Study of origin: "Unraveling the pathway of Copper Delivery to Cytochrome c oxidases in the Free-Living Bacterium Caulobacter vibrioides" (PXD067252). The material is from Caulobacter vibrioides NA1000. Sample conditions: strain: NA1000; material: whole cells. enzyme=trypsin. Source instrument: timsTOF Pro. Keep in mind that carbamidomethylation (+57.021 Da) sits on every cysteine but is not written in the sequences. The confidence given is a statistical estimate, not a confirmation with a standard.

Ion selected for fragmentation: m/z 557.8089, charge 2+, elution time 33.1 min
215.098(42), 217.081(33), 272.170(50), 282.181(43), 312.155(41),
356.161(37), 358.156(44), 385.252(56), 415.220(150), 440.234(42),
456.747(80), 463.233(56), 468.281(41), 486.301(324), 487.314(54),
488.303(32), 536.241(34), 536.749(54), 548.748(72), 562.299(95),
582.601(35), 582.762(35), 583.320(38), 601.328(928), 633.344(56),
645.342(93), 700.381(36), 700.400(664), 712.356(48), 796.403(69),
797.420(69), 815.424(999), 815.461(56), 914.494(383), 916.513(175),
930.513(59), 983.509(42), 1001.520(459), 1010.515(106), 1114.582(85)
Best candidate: LSVDVDTIPR
Estimated confidence: near certain, 99%
Formula: C48H83N13O17; Precursor error: +0.2 ppm; Explained intensity: 74%; Bonds covered: 8 of 9; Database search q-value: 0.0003; Protein match: TonB-dependent outer membrane receptor ChvT (chvT, A0A0H3CCA6); Position in protein: 137-146; Cleavage: one end was not made by the enzyme; Order not shown by the fragments: P9-R10
Annotation:
  217.081 DT internal
  272.170 y2
  282.181 b3-18
  385.252 y3
  415.220 b4
  486.301 y4
  583.320 y5-18
  601.328 y5
  700.400 y6
  712.356 b7-18
  797.420 y7-18
  815.424 y7
  914.494 y8
  983.509 y9-18
  1001.520 y9